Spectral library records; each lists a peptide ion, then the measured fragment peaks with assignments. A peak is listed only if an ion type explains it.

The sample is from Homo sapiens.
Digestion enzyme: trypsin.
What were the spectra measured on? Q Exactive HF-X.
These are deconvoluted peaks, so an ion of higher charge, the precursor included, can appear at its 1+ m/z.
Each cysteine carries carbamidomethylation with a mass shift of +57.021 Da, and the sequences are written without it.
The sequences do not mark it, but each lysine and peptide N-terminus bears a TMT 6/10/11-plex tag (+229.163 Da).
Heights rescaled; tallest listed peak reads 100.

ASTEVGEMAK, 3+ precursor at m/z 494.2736
102.055=32% = Imm-E;
104.053=28% = Imm-M;
159.077=6% = GE-CO internal;
187.072=18% = GE internal;
230.171=63% = intact tag;
273.213=4% = a1;
301.208=12% = b1;
376.277=85% = y1;
388.240=11% = b2;
447.314=95% = y2;
461.293=6% = a3;
471.277=11% = b3-H2O;
489.289=21% = b3;
578.355=31% = y3;
590.336=23% = a4;
600.322=6% = b4-H2O;
618.332=100% = b4;
689.405=6% = a5;
717.401=15% = b5;
764.420=10% = y5;
774.422=29% = b6;
875.471=8% = a7;
903.465=18% = b7
ID confidence: 99%

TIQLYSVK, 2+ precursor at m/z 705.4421
101.071=5% = Imm-Q;
136.076=11% = Imm-Y;
230.171=100% = intact tag;
303.224=9% = a1;
331.219=29% = b1;
376.277=41% = y1;
416.308=6% = a2;
444.303=16% = b2;
475.346=7% = y2;
544.367=4% = a3;
562.378=13% = y3;
572.362=23% = b3;
657.453=3% = a4;
667.436=3% = b4-H2O;
685.445=14% = b4;
725.442=12% = y4;
838.527=8% = y5;
848.511=8% = b5;
917.531=2% = b6-H2O;
935.544=5% = b6;
966.587=6% = y6
ID confidence: 99%